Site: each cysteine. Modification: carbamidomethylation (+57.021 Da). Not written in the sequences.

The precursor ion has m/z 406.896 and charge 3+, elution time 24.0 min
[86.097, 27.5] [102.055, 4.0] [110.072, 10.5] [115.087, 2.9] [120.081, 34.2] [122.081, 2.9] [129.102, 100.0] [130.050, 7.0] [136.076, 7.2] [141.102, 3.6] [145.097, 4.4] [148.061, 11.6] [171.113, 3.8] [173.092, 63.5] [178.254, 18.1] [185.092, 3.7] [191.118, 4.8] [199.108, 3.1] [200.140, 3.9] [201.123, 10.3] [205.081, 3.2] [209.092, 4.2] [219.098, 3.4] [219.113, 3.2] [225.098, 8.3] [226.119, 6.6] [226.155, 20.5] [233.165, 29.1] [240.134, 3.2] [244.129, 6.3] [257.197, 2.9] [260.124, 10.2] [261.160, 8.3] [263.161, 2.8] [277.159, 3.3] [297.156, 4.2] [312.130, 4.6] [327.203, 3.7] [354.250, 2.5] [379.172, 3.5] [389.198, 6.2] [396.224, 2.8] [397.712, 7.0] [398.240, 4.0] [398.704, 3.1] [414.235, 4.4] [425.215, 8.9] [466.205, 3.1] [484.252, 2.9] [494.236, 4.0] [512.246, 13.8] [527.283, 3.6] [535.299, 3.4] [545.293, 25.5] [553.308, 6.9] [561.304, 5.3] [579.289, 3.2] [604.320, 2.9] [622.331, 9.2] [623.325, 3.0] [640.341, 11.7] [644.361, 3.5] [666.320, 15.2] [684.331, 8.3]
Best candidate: LFADKVPKTAE
Confidence: 0.99
PTMs: none; Chemical formula: C56H91N13O17; Calculated mass: 1217.6656 Da; Cleavages seen: 5 of 10; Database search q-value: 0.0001; From protein: Peptidyl-prolyl cis-trans isomerase A (PPIA, P62937); Protein positions: 24-34; Observed mass: 1217.666 Da
What each peak is: 120.081 [immonium F] | 233.165 [a2] | 86.097 [immonium L/I] | 545.293 [y5] | 148.061 [y1] | 261.160 [b2] | 130.050 [y1-H2O] | 414.235 [int ADKV] | 398.240 [int PKTA] | 102.055 [immonium E] | 327.203 [int PKT] | 527.283 [y5-H2O] | 644.361 [y6] | 219.098 [y2]

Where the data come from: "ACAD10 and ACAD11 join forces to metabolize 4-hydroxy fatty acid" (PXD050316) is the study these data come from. Biological source: Homo sapiens. Sample conditions: material: cell lysate affinity pull-down; extract: anti-HA pull-down. Proteins were subjected to digestion with Glu-C. Which instrument and fragmentation? Orbitrap Fusion Lumos and HCD.